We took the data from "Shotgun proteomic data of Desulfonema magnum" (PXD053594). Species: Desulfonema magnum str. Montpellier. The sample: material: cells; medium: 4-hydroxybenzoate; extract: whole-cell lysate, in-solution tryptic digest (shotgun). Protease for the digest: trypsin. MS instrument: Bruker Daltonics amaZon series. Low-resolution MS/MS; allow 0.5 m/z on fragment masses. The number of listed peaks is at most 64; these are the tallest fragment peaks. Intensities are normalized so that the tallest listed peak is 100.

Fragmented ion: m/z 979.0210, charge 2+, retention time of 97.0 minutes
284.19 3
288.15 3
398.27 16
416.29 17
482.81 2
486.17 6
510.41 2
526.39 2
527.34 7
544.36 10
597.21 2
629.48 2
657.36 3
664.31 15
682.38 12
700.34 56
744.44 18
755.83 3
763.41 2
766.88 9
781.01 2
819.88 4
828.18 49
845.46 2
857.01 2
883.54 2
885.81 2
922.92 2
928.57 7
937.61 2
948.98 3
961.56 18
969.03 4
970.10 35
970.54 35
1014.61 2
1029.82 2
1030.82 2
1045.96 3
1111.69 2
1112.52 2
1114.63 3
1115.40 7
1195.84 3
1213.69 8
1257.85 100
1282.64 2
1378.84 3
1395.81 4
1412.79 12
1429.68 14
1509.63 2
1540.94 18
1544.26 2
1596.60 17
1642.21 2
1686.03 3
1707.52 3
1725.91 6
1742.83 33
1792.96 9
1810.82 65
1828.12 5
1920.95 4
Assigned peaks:
y4	416.29
y5 +K	544.36
y6 +L	657.36
y7 +S	744.44
y12	1257.85
y14 +GD	1429.68
y16(2+) +PE	828.18
y17 +S	1742.83
b7	700.34
b9 +PM	928.57
b11 +SV	1114.63
b12 +V	1213.69
b18	1810.82
y4-18	398.27
y5-18	526.39
y5-17	527.34
y14-17	1412.79
y15-18	1540.94
y17-17	1725.91
b3-18	284.19
b7-18	682.38
b13-18	1282.64
b14-18	1395.81
b18-18	1792.96
precursor-18(2+)	970.10
Proposed peptide: LTSPEGDPMSVVSLKPGDK - 0.99
Modified residues: none
Cleavages seen: 11 of 18
Protein match: 3-dehydroquinate synthase (aroB1, A0A975BLL5)
Neutral mass: 1956.027 Da